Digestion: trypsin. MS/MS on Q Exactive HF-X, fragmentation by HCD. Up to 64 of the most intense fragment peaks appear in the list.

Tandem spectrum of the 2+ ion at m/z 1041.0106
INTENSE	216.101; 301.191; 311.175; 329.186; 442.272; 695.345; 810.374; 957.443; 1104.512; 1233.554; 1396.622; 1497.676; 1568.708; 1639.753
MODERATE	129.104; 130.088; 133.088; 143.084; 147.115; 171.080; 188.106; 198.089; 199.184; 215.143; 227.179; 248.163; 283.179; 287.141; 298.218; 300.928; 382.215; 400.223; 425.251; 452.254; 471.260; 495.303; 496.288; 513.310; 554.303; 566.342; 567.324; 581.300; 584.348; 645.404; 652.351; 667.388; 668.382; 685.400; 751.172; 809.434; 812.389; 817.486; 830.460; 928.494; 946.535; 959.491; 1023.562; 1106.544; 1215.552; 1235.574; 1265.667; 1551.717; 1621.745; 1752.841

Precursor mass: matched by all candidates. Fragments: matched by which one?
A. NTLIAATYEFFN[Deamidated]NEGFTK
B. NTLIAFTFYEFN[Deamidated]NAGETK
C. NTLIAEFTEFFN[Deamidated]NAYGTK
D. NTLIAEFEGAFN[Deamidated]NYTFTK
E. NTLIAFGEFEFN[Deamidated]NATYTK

The answer is A.

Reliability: 0.95
Annotation: 147.115 = y_1, 248.163 = y_2, 452.254 = y_4, 581.300 = y_5, 695.345 = y_6, 810.374 = y_7, 957.443 = y_8, 1104.512 = y_9, 1233.554 = y_10, 1396.622 = y_11, 1497.676 = y_12, 1568.708 = y_13, 1639.753 = y_14, 1752.841 = y_15, 216.101 = b_2, 329.186 = b_3, 442.272 = b_4, 513.310 = b_5, 584.348 = b_6, 685.400 = b_7, 129.104 = y_1-18, 130.088 = y_1-17, 1215.552 = y_10-18, 1621.745 = y_14-18, 198.089 = b_2-18, 311.175 = b_3-18, 495.303 = b_5-18, 496.288 = b_5-17, 566.342 = b_6-18, 567.324 = b_6-17, 667.388 = b_7-18, 830.460 = b_8-18, 959.491 = b_9-18, 188.106 = a_2, 301.191 = a_3, 143.084 = int. AA, 199.184 = int. LI-28, 215.143 = int. TL, 227.179 = int. LI, 298.218 = int. LIA